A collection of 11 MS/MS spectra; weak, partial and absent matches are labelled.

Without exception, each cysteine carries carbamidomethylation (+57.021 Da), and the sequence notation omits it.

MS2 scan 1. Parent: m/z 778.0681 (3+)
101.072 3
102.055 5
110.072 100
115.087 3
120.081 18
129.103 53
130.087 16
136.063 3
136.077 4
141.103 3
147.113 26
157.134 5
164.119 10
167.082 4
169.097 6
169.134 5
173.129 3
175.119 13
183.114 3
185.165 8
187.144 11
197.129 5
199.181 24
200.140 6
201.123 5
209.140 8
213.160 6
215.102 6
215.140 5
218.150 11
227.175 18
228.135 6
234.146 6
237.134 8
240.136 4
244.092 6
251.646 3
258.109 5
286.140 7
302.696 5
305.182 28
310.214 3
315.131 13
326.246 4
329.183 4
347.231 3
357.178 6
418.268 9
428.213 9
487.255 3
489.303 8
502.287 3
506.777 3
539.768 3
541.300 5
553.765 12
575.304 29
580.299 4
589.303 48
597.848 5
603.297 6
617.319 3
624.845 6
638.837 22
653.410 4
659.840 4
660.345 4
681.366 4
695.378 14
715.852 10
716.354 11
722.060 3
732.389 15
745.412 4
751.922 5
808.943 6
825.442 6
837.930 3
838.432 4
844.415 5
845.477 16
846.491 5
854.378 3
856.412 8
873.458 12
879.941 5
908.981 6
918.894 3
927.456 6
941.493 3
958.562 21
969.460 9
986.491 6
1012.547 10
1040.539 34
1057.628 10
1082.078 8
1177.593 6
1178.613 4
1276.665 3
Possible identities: {"VS[Phospho]STLDRDAIHVLINEAISAK": 0.70, "VSS[Phospho]TLDRDAIHVLINEAISAK": 0.15, "VSST[Phospho]LDRDAIHVLINEAISAK": 0.10}
The doubt is over which residue is modified.
Interpreted peaks (first sequence):
m/z 110.072: H immonium
m/z 129.103: y1-H2O
m/z 589.303: b11-H3PO4++
m/z 1040.539: b10-H3PO4
m/z 305.182: y3
m/z 147.113: y1
m/z 199.181: int LI-CO
m/z 638.837: b12-H3PO4++
m/z 958.562: y9
m/z 227.175: int LI
m/z 845.477: y8
m/z 130.087: y1-NH3
m/z 732.389: y7
m/z 695.378: b13-H3PO4++
m/z 315.131: int NEA
m/z 873.458: b16-H3PO4++
m/z 218.150: y2
m/z 187.144: int TL-CO
m/z 1057.628: y10
m/z 428.213: int INEA
m/z 418.268: y4
m/z 489.303: y5
m/z 209.140: int HV-CO
m/z 185.165: int VL-CO
m/z 856.412: b8-H3PO4
m/z 237.134: int HV
m/z 244.092: int NE
m/z 200.140: y2-H2O
m/z 213.160: int VL
m/z 228.135: int IN
m/z 1177.593: b11-H3PO4
m/z 169.097: b2-H3PO4
m/z 908.981: b17-H3PO4++
m/z 808.943: b15-H3PO4++
m/z 357.178: b4-H3PO4
m/z 927.456: b9-H3PO4
m/z 201.123: y2-NH3
m/z 102.055: E immonium
m/z 597.848: y11++
m/z 751.922: b14-H3PO4++
m/z 197.129: int TL-H2O
m/z 215.140: int TL
m/z 745.412: precursor-H3PO4+++
m/z 326.246: int VLI
m/z 1276.665: b12-H3PO4

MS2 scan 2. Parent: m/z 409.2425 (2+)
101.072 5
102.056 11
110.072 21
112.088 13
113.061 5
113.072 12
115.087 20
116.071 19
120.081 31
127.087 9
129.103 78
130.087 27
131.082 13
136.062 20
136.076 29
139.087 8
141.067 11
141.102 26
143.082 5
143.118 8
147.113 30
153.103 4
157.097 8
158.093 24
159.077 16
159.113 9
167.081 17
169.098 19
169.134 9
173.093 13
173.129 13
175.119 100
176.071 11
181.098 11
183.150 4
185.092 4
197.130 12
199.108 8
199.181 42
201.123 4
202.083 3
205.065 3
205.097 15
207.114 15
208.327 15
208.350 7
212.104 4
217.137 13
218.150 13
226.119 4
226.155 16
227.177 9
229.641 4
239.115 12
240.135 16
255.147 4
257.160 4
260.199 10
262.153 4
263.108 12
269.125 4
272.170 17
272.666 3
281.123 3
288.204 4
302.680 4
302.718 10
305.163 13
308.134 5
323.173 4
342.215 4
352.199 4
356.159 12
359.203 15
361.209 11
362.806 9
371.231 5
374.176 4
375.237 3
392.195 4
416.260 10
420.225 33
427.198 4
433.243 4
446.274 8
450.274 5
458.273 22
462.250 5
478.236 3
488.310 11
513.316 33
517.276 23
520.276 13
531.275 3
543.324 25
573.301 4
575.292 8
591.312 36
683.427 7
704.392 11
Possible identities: {"ILASGGTAK": 0.90}
PTMs: none
Formula: C35H64N10O12
Interpreted peaks:
m/z 129.103: y1-H2O
m/z 199.181: a2
m/z 591.312: y7
m/z 147.113: y1
m/z 130.087: y1-NH3
m/z 218.150: y2
m/z 520.276: y6
m/z 704.392: y8
m/z 227.177: b2
m/z 573.301: y7-H2O
m/z 433.243: y5
m/z 201.123: y2-NH3

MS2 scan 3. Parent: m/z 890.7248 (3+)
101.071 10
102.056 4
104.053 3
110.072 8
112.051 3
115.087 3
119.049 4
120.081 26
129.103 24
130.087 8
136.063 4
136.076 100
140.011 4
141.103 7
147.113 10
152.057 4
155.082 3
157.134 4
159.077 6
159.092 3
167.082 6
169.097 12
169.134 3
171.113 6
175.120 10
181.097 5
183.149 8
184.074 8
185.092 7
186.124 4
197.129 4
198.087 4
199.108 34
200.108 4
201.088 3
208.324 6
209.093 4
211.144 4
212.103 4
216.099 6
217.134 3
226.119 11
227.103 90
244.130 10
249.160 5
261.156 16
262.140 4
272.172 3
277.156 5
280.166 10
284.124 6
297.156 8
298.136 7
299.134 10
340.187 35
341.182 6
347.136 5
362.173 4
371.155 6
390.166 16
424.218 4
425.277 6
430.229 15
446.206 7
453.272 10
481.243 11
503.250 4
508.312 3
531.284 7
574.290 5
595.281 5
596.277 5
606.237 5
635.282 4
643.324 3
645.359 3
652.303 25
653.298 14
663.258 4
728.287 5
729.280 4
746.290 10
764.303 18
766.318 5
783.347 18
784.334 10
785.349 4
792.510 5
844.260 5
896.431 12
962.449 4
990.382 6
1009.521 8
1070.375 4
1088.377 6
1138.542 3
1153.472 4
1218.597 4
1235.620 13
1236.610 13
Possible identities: {"TNT[Phospho]FCGTPEYLAPELLMGNGYNK": 0.55, "TNTFCGT[Phospho]PEYLAPELLMGNGYNK": 0.35, "T[Phospho]NTFCGTPEYLAPELLMGNGYNK": 0.05}
The doubt is over which residue is modified.
Interpreted peaks (first sequence):
m/z 136.076: Y immonium
m/z 340.187: int PEL
m/z 120.081: F immonium
m/z 652.303: y6
m/z 129.103: y1-H2O
m/z 764.303: b7-H3PO4
m/z 783.347: y7
m/z 261.156: y2
m/z 390.166: int PEY
m/z 1235.620: y11
m/z 896.431: y8
m/z 481.243: y4
m/z 147.113: y1
m/z 453.272: int PELL
m/z 299.134: b3-H3PO4
m/z 244.130: y2-NH3
m/z 130.087: y1-NH3
m/z 1009.521: y9
m/z 446.206: b4-H3PO4
m/z 1088.377: b9
m/z 216.099: b2
m/z 990.382: b9-H3PO4
m/z 574.290: int PEYLA
m/z 595.281: y5
m/z 844.260: b7-H2O
m/z 606.237: b5-H3PO4
m/z 766.318: y7-NH3
m/z 503.250: int PEYL
m/z 424.218: y3
m/z 102.056: E immonium
m/z 1070.375: b9-H2O
m/z 635.282: y6-NH3
m/z 663.258: b6-H3PO4
m/z 198.087: b2-H2O
m/z 1153.472: b10-H3PO4
m/z 1218.597: y11-NH3
m/z 104.053: M immonium
m/z 1138.542: y10

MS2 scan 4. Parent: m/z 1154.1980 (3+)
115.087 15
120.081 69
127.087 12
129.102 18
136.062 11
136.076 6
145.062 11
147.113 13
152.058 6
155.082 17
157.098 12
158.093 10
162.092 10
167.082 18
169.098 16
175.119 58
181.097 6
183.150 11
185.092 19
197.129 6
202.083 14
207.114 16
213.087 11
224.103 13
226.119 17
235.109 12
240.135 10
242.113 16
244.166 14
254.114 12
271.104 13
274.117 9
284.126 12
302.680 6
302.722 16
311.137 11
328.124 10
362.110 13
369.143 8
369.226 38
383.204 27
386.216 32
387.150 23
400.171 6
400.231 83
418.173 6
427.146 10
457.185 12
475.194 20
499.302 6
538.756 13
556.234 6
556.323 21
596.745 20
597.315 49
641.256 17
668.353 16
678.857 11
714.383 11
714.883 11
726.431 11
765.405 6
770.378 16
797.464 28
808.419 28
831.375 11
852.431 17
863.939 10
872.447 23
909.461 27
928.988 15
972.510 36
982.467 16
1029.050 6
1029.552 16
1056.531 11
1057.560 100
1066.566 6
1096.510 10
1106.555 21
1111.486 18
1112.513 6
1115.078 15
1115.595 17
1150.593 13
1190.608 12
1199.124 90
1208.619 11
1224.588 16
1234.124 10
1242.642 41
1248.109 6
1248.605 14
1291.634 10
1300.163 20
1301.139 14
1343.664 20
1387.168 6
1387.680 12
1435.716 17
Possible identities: {"FSGGSGPSSDSPADGLSLQSTAGNRYS[Phospho]AGLGVPQR": 0.98}
PTMs: phosphorylation on S27
Formula: C141H223N44O56P
Interpreted peaks:
m/z 1057.560: y21-H3PO4++
m/z 1199.124: y24-H3PO4++
m/z 400.231: y3
m/z 120.081: F immonium
m/z 175.119: y1
m/z 1242.642: y25-H3PO4++
m/z 972.510: y19-H3PO4++
m/z 808.419: y16-H3PO4++
m/z 797.464: y8
m/z 383.204: y3-NH3
m/z 872.447: y17-H3PO4++
m/z 387.150: int PSSD
m/z 556.323: y5
m/z 1106.555: y21++
m/z 1343.664: y27-H3PO4++
m/z 1300.163: y26-H3PO4++
m/z 475.194: b6-H2O
m/z 185.092: int PS
m/z 129.102: int GV-CO
m/z 167.082: int PS-H2O
m/z 226.119: int PQ
m/z 155.082: int GP
m/z 1435.716: y29-H3PO4++
m/z 1029.552: y10-H3PO4
m/z 207.114: a2
m/z 169.098: int PA
m/z 242.113: int SGP
m/z 1115.078: y22-H3PO4++
m/z 928.988: y18-H3PO4++
m/z 202.083: int SGG
m/z 1248.605: y24++ isotope
m/z 1150.593: y23-H3PO4++
m/z 224.103: int SGP-H2O
m/z 127.087: int GP-CO
m/z 1387.680: y28-H3PO4++ isotope
m/z 284.126: int PAD
m/z 235.109: b2
m/z 157.098: int GV
m/z 678.857: y13-H3PO4++
m/z 145.062: int SG
m/z 714.883: y14-H3PO4++ isotope
m/z 714.383: y14-H3PO4++
m/z 726.431: y7
m/z 1291.634: y25++
m/z 158.093: y1-NH3
m/z 274.117: b3-H2O
m/z 197.129: int VP
m/z 418.173: b5-H2O
m/z 136.076: Y immonium
m/z 1248.109: y24++
m/z 1029.050: y20-H3PO4++
m/z 1387.168: y28-H3PO4++
m/z 499.302: y4

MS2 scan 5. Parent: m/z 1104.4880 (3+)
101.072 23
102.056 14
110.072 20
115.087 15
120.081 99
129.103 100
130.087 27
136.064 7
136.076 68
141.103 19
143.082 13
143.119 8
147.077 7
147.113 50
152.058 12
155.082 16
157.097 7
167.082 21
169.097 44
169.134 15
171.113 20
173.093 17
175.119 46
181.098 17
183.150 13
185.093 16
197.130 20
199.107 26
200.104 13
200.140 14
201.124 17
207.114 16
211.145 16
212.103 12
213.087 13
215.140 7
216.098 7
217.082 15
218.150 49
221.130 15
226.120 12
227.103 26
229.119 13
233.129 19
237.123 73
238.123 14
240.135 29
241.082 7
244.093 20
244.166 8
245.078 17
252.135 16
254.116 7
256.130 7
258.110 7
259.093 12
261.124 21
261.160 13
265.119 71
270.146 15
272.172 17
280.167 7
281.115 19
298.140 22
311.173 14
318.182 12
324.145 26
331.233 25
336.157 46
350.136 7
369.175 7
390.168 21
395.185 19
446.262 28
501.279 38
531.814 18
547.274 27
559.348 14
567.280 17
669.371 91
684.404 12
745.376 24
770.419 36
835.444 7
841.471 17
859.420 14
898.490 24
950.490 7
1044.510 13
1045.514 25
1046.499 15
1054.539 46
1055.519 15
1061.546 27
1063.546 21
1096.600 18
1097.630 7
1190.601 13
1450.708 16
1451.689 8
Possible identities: {"YADEDQSGDALFALSPT[Phospho]PYEYQTPAPAASR": 0.40, "YADEDQSGDALFALS[Phospho]PTPYEYQTPAPAASR": 0.35, "YADEDQS[Phospho]GDALFALSPTPYEYQTPAPAASR": 0.15}
The doubt is over which residue is modified.
Interpreted peaks (first sequence):
m/z 120.081: F immonium
m/z 669.371: y7
m/z 136.076: Y immonium
m/z 175.119: y1
m/z 501.279: y5
m/z 770.419: y8
m/z 240.135: int APA
m/z 1061.546: y10
m/z 898.490: y9
m/z 101.072: Q immonium
m/z 390.168: int PYE
m/z 244.093: int GDA
m/z 207.114: a2
m/z 1450.708: y13
m/z 252.135: int TPA-H2O
m/z 270.146: int TPA
m/z 102.056: E immonium
m/z 859.420: y16-H3PO4++
m/z 311.173: int APAA
m/z 1044.510: y10-NH3
m/z 1190.601: y11
m/z 350.136: b3

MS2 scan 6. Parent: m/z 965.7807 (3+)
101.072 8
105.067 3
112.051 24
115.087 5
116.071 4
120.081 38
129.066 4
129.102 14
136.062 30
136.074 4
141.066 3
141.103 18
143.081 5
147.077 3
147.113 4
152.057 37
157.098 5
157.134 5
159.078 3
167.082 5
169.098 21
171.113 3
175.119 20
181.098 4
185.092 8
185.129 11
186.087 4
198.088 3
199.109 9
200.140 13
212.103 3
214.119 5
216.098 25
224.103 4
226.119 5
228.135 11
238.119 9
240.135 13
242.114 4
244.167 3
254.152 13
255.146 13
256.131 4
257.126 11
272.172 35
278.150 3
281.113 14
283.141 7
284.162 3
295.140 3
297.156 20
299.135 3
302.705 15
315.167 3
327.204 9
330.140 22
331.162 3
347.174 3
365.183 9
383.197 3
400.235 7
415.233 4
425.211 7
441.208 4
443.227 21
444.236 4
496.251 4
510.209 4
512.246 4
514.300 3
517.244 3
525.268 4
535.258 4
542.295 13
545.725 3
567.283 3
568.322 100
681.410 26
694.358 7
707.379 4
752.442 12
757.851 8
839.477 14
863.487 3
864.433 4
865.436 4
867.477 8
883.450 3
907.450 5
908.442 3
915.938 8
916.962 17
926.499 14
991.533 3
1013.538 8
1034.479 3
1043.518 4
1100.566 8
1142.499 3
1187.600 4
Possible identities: {"SQNLVST[Phospho]PPSTPSGTSSSSSSSALPAQPR": 0.45, "SQNLVSTPPST[Phospho]PSGTSSSSSSSALPAQPR": 0.10, "SQNLVS[Phospho]TPPSTPSGTSSSSSSSALPAQPR": 0.10, "SQNLVSTPPSTPSGTS[Phospho]SSSSSSALPAQPR": 0.10}
The doubt is over which residue is modified.
Interpreted peaks (first sequence):
m/z 568.322: y5
m/z 272.172: y2
m/z 681.410: y6
m/z 216.098: b2
m/z 330.140: b3
m/z 443.227: b4
m/z 175.119: y1
m/z 297.156: int PAQ
m/z 926.499: y9
m/z 839.477: y8
m/z 542.295: b5
m/z 255.146: y2-NH3
m/z 752.442: y7
m/z 327.204: int NLV
m/z 1100.566: y11
m/z 101.072: Q immonium
m/z 1013.538: y10
m/z 400.235: y3
m/z 425.211: b4-H2O
m/z 1043.518: y22++
m/z 224.103: int PSG-H2O
m/z 525.268: b5-NH3
m/z 415.233: a4
m/z 1187.600: y12
m/z 242.114: int PSG
m/z 514.300: a5
m/z 198.088: b2-H2O
m/z 383.197: y3-NH3

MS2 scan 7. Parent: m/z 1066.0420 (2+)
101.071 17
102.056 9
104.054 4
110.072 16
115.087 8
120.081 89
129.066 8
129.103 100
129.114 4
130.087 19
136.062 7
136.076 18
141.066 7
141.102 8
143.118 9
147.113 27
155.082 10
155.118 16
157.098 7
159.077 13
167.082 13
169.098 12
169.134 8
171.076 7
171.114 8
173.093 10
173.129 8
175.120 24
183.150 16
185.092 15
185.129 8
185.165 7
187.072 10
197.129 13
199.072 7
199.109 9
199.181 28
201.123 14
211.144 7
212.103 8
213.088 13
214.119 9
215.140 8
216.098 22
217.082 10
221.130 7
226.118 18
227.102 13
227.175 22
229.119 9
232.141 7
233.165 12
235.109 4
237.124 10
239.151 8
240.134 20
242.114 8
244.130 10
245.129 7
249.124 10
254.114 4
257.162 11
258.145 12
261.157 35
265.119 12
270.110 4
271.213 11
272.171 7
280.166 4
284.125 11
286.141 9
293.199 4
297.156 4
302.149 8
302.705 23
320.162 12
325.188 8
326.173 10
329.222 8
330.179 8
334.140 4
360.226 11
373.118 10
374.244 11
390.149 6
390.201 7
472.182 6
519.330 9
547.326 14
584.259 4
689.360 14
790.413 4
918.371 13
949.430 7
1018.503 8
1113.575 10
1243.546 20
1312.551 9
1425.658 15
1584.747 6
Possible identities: {"KVTFAPDCVGPEVEEIVNK": 0.90}
PTMs: only the fixed ones
Formula: C94H151N23O31S
Interpreted peaks:
m/z 129.103: y1-H2O
m/z 120.081: F immonium
m/z 261.157: y2
m/z 147.113: y1
m/z 130.087: y1-NH3
m/z 547.326: b5
m/z 360.226: y3
m/z 1113.575: y10
m/z 244.130: y2-NH3
m/z 519.330: a5
m/z 102.056: E immonium
m/z 329.222: b3
m/z 1018.503: b9
m/z 211.144: b2-NH3
m/z 1584.747: y14

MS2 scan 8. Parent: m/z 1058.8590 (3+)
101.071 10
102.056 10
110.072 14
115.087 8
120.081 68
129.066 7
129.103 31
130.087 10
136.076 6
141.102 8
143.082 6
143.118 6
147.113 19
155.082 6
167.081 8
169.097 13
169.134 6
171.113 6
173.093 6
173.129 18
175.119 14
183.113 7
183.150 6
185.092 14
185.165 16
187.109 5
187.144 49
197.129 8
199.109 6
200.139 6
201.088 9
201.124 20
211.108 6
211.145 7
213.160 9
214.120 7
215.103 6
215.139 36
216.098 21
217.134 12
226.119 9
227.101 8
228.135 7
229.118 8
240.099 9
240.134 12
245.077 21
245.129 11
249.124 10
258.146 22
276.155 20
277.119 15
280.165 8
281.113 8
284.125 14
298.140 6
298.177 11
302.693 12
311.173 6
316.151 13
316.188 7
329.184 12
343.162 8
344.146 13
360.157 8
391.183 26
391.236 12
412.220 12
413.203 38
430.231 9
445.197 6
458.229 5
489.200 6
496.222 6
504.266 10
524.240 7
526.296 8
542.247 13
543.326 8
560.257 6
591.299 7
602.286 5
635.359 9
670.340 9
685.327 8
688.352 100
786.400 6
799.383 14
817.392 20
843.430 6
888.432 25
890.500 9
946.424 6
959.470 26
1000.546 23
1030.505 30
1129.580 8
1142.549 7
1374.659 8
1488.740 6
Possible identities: {"TLTNIETARPFDELTVDEVAAAEPSIDEK": 0.99}
PTMs: none
Formula: C137H220N34O52
Interpreted peaks:
m/z 688.352: y6
m/z 120.081: F immonium
m/z 187.144: a2
m/z 413.203: b4-NH3
m/z 215.139: b2
m/z 129.103: y1-H2O
m/z 1030.505: y10
m/z 391.183: y3
m/z 959.470: y9
m/z 888.432: y8
m/z 1000.546: b9
m/z 258.146: y2-H2O
m/z 216.098: int TN
m/z 245.077: int DE
m/z 276.155: y2
m/z 817.392: y7
m/z 201.124: int TV
m/z 147.113: y1
m/z 173.129: int TV-CO
m/z 799.383: y7-H2O
m/z 185.092: int PS
m/z 316.151: int TVD
m/z 542.247: int PSIDE
m/z 344.146: int VDE
m/z 412.220: b4-H2O
m/z 329.184: int LTN
m/z 217.134: int PF-CO
m/z 298.177: b3-H2O
m/z 245.129: int PF
m/z 130.087: y1-NH3
m/z 102.056: E immonium
m/z 504.266: y4
m/z 430.231: b4
m/z 670.340: y6-H2O
m/z 201.088: int AE
m/z 343.162: int AAAE
m/z 115.087: int AA-CO
m/z 229.118: int EV
m/z 197.129: b2-H2O
m/z 360.157: int PFD
m/z 167.081: int PS-H2O
m/z 1129.580: y11
m/z 227.101: int EP
m/z 183.113: int TV-H2O
m/z 228.135: int NI
m/z 214.120: int AAA
m/z 591.299: y5
m/z 316.188: b3
m/z 298.140: int AEP
m/z 143.082: int AA
m/z 211.108: int EV-H2O
m/z 311.173: int LTN-H2O
m/z 171.113: int VA
m/z 155.082: int TA-H2O
m/z 200.139: int NI-CO
m/z 1488.740: b13
m/z 843.430: b15-NH3++
m/z 143.118: int VA-CO
m/z 489.200: int PFDE
m/z 215.103: int VD
m/z 173.093: int TA
m/z 199.109: int EP-CO
m/z 445.197: int TVDE
m/z 602.286: int PFDEL
m/z 187.109: int VD-CO

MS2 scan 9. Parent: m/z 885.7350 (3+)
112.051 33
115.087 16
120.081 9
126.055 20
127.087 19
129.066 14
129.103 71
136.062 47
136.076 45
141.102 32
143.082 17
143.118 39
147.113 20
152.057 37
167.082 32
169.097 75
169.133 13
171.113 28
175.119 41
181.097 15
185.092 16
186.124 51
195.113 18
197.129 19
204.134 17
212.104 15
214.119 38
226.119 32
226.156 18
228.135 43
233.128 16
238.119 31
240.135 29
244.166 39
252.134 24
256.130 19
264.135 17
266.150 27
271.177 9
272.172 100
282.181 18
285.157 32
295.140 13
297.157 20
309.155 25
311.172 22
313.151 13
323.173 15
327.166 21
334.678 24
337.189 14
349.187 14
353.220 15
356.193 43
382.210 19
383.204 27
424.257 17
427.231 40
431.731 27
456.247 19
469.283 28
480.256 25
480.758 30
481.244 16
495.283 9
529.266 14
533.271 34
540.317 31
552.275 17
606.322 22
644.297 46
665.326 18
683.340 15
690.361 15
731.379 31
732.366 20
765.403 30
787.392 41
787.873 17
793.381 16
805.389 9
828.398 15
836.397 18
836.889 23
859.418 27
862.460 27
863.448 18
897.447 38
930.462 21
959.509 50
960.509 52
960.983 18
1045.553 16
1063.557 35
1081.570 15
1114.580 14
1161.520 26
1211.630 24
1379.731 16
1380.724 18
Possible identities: {"TSLS[Phospho]SAAT[Phospho]PAASAPAPALASKPDNNGK": 0.20, "TS[Phospho]LSSAAT[Phospho]PAASAPAPALASKPDNNGK": 0.10, "TSLSS[Phospho]AAT[Phospho]PAASAPAPALASKPDNNGK": 0.10, "T[Phospho]SLSSAAT[Phospho]PAASAPAPALASKPDNNGK": 0.10}
The doubt is over which residue is modified.
Interpreted peaks (first sequence):
m/z 129.103: y1-H2O
m/z 186.124: y2-H2O
m/z 644.297: y6
m/z 859.418: y8
m/z 1211.630: y12
m/z 606.322: y12++
m/z 930.462: y9
m/z 147.113: y1
m/z 1380.724: y14 isotope
m/z 204.134: y2
m/z 1379.731: y14
m/z 690.361: y14++
m/z 529.266: b6-H3PO4
m/z 1114.580: y11

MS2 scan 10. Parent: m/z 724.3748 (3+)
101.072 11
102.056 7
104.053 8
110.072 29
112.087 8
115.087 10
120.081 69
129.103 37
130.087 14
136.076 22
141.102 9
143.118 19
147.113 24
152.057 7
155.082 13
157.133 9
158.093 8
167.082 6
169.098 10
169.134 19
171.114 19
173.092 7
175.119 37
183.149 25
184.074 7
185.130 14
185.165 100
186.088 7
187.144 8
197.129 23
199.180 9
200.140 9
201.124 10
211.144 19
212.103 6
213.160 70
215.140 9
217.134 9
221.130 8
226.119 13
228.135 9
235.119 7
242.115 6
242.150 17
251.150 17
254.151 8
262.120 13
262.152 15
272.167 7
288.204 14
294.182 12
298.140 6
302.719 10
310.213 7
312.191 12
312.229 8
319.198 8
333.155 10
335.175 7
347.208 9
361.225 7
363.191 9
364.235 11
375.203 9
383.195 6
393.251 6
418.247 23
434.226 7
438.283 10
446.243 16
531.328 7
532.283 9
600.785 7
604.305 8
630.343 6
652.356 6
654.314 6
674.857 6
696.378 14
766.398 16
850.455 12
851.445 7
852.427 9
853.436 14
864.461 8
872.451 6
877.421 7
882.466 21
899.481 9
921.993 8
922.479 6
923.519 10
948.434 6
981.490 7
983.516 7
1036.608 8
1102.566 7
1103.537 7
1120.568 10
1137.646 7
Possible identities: {"VIVATS[Phospho]SSLIHTPHTLASEK": 0.20, "VIVATSSS[Phospho]LIHTPHTLASEK": 0.20, "VIVATSS[Phospho]SLIHTPHTLASEK": 0.20, "VIVAT[Phospho]SSSLIHTPHTLASEK": 0.20}
The doubt is over which residue is modified.
Interpreted peaks (first sequence):
m/z 185.165: a2
m/z 213.160: b2
m/z 129.103: y1-H2O
m/z 110.072: H immonium
m/z 147.113: y1
m/z 882.466: y8
m/z 130.087: y1-NH3
m/z 364.235: int LIH
m/z 1120.568: y10
m/z 363.191: y3
m/z 312.229: b3
m/z 864.461: y8-H2O
m/z 102.056: E immonium
m/z 1102.566: y10-H2O
m/z 434.226: y4
m/z 1103.537: y10-NH3
m/z 173.092: y3-H2O++
m/z 983.516: y9
m/z 630.343: y6-H2O

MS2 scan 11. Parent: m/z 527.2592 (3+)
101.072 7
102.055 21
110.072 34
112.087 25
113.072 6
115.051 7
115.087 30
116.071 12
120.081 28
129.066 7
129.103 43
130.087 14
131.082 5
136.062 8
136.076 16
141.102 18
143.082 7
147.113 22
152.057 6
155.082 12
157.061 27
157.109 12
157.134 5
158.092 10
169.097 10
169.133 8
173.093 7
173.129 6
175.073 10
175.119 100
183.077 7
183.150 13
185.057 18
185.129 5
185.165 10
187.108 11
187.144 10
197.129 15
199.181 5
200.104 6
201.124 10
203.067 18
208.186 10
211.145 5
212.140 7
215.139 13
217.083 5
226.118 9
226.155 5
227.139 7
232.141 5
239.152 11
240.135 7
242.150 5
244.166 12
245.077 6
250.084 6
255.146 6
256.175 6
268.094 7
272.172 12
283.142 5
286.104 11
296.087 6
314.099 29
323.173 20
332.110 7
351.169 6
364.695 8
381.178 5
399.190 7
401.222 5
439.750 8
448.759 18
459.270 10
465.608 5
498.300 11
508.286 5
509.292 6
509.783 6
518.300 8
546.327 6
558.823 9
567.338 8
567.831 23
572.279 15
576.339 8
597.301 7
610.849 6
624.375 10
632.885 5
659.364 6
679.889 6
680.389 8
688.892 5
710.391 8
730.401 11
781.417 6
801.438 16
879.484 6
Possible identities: {"EAS[Phospho]VAGAIAAAHYIR": 0.90}
PTMs: phosphorylation on S3
Formula: C66H107N20O23P
Interpreted peaks:
m/z 175.119: y1
m/z 110.072: H immonium
m/z 112.087: R-NH3 immonium
m/z 102.055: a1
m/z 801.438: y7
m/z 136.076: Y immonium
m/z 157.109: y1-H2O
m/z 730.401: y6
m/z 158.092: y1-NH3
m/z 173.093: a2
m/z 183.077: b2-H2O
m/z 659.364: y5
m/z 200.104: int AGA
m/z 242.150: int GAI
m/z 401.222: y7++

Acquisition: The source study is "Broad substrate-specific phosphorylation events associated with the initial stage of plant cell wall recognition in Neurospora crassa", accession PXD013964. The sample analysed here came from Neurospora crassa. Proteins were subjected to digestion with trypsin. Acquisition instrument: Q Exactive.